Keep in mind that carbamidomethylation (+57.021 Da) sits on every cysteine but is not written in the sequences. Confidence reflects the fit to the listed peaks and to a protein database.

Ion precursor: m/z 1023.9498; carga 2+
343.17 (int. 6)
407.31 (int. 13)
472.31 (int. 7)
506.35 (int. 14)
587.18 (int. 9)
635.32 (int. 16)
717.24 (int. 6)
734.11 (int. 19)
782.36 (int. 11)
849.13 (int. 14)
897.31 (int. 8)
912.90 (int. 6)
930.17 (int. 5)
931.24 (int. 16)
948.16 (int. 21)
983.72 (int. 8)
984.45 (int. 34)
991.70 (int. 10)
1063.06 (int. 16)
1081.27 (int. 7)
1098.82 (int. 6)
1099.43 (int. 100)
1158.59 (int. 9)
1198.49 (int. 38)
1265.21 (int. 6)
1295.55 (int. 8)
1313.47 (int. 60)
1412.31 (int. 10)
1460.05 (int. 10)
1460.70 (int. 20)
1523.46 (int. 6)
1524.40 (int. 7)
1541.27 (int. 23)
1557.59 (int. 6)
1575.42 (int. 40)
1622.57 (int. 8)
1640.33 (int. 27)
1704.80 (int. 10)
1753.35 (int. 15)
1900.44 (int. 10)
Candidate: NDLEDFDVDSDFEVLM[Oxidation]K
How sure: 0.99
Mods: oxidation on M16; Chemical formula: C88H131N19O35S; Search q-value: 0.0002; Observed mass: 2045.885 Da
Marked peaks:
343.17 (int. 6) (b3)
407.31 (int. 13) (y3)
472.31 (int. 7) (b4)
506.35 (int. 14) (y4)
587.18 (int. 9) (b5)
635.32 (int. 16) (y5)
717.24 (int. 6) (b6-NH3)
734.11 (int. 19) (b6)
782.36 (int. 11) (y6)
849.13 (int. 14) (b7)
897.31 (int. 8) (y7)
912.90 (int. 6) (none)
930.17 (int. 5) (b8-H2O)
931.24 (int. 16) (b8-NH3)
948.16 (int. 21) (b8)
983.72 (int. 8) (none)
984.45 (int. 34) (y8)
991.70 (int. 10) (none)
1063.06 (int. 16) (b9)
1081.27 (int. 7) (y9-H2O)
1098.82 (int. 6) (none)
1099.43 (int. 100) (y9)
1158.59 (int. 9) (none)
1198.49 (int. 38) (y10)
1265.21 (int. 6) (b11)
1295.55 (int. 8) (y11-H2O)
1313.47 (int. 60) (y11)
1412.31 (int. 10) (b12)
1460.05 (int. 10) (none)
1460.70 (int. 20) (y12)
1523.46 (int. 6) (b13-H2O)
1524.40 (int. 7) (b13-NH3)
1541.27 (int. 23) (b13)
1557.59 (int. 6) (y13-H2O)
1575.42 (int. 40) (y13)
1622.57 (int. 8) (b14-H2O)
1640.33 (int. 27) (b14)
1704.80 (int. 10) (y14)
1753.35 (int. 15) (none)
1900.44 (int. 10) (b16)

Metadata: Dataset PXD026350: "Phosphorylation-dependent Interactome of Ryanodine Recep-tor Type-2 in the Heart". Taxonomy: Mus musculus. Ventricular lysates immunoprecipitated (anti-RyR2, IgG or beads only) on Protein G agarose, SDS-PAGE, lanes cut into 10 slices, in-gel digestion; nanoLC-MS/MS on LTQ Orbitrap Discovery; MaxQuant LFQ and Proteome Discoverer PSM counts. Conditions of this sample: material: heart ventricle lysate. Proteins were proteolysed with trypsin. The measurements used LTQ Orbitrap Discovery as the mass spectrometer and CID for fragmentation. MS2 resolution: low (0.5 m/z tolerance).